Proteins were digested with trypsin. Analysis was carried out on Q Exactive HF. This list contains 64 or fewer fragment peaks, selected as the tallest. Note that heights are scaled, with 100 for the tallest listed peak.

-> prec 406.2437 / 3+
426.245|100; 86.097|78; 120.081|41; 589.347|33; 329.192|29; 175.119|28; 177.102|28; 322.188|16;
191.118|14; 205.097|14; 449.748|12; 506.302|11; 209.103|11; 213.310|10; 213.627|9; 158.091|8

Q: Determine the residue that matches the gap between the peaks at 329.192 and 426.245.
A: Delta = 97.053; match: proline (P) (residue mass 97.053).

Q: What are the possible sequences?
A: AHLIATIAPGPR (0.99)

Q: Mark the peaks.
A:
86.10,immonium L/I
158.09,y1-NH3
175.12,y1
209.10,b2
213.63,y4++
322.19,b3
329.19,y3
426.25,y4
506.30,b5
589.35,b6-H2O